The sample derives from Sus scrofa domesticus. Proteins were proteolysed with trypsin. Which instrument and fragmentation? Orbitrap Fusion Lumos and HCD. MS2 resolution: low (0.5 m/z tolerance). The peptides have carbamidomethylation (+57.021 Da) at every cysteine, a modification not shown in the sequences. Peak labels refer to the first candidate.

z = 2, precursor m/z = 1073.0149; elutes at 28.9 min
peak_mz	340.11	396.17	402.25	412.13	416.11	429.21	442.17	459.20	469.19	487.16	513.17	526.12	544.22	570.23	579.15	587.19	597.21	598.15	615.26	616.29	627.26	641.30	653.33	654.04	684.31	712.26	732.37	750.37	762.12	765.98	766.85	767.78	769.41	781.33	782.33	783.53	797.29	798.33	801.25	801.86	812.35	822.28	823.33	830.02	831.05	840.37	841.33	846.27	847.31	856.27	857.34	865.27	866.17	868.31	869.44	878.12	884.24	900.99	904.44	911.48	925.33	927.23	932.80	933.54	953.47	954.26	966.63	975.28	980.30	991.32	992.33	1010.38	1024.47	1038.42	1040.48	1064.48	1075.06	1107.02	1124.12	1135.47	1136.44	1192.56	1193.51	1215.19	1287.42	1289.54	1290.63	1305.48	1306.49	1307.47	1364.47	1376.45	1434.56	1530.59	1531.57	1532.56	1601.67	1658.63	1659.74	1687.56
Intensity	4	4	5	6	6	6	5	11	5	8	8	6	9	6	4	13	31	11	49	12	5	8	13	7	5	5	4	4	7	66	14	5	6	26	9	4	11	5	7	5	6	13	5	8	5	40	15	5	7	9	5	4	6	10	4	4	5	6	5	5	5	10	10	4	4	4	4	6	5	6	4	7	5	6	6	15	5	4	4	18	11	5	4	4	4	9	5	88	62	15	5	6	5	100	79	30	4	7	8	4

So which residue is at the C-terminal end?
Lysine, K.

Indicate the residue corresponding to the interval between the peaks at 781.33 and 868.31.
Here the gap is 86.98, a match for serine (S) with its residue mass of 87.03.

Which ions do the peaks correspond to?
402.25 → y4
416.11 → b5
442.17 → y5-NH3
459.20 → y5
469.19 → b6-H2O
487.16 → b6
513.17 → y6-NH3
526.12 → b7-H2O
544.22 → b7
587.19 → a8
597.21 → b8-H2O or y14(2+)
615.26 → b8
616.29 → b8 iso1
627.26 → y7
653.33 → y15(2+)
712.26 → b9
765.98 → y18(2+)
769.41 → b10
781.33 → y9
782.33 → y9 iso1
812.35 → a11
822.28 → b11-H2O
823.33 → b11-H2O iso1
840.37 → b11
841.33 → b11 iso1
856.27 → y21-H2O(2+)
868.31 → y10
869.44 → y10 iso1
953.47 → b12
1010.38 → b13
1038.42 → y12
1135.47 → y13
1136.44 → y13 iso1
1305.48 → y15
1306.49 → y15 iso1
1364.47 → b17
1530.59 → y18
1531.57 → y18 iso1
1601.67 → y19

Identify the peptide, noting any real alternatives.
GETGAAGAPGAP[Oxidation]GPP[Oxidation]GSPGPAGPTGK, probability 0.85

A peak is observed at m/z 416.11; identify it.
m/z 416.11 is b5: the first 5 residues (GETGA), charge 1+.

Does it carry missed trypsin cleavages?
No site was missed.

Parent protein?
Collagen type II alpha 1 chain (COL2A1, A0A8D0WGK8), residues 1059 to 1084; the same sequence is also encoded elsewhere (other genes: 3).